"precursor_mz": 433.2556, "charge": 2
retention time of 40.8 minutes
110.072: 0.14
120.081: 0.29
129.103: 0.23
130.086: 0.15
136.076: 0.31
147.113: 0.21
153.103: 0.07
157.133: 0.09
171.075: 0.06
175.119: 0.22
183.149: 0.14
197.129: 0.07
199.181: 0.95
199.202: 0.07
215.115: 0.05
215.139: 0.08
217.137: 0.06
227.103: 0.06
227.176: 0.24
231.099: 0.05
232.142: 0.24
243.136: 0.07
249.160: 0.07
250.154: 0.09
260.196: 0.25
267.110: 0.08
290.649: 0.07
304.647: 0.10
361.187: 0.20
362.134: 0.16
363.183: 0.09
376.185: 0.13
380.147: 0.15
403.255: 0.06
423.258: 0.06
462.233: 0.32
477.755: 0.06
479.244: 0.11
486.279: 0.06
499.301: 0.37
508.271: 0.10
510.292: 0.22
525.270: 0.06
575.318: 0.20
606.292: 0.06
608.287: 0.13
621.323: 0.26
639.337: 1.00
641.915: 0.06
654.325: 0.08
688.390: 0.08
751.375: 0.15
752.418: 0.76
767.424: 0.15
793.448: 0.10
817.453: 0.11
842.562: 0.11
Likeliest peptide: LLESYLK (99%)
Elemental formula: C41H68N8O12
Matched intensity: 51%
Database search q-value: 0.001
Observed mass: 864.497 Da
Annotation: y1+ +K at 147.113; y2+ +L at 260.196; y3+ +Y at 423.258; y4+ +S at 510.292; y5+ +E at 639.337; y6+ +L at 752.418; b2+ +LL at 227.176; y1-H2O+ at 129.103; y1-NH3+ at 130.086; y5-H2O+ at 621.323; a2+ at 199.181; internal LE-CO at 215.139; internal LE at 243.136; internal ESY-H2O at 362.134; internal ESY at 380.147; imm Y at 136.076

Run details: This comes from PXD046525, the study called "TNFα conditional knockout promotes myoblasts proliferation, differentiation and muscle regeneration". The sample under study is from Mus musculus. The study asks how loss of TNFα in muscle affects myoblast differentiation and which proteins in the TNFα pathway change. Primary myoblasts from floxed control and TNFα conditional knockout mice were differentiated for 2 days, and their nuclear and cytoplasmic proteins were profiled separately. Sample details: material: primary myoblasts; genotype: floxed control (Tnf flox); time: 2 days differentiation; extract: cytoplasmic protein fraction. Proteolytic enzyme: trypsin. The peptide ions were fragmented by HCD; the mass spectrometer was Orbitrap Exploris 480.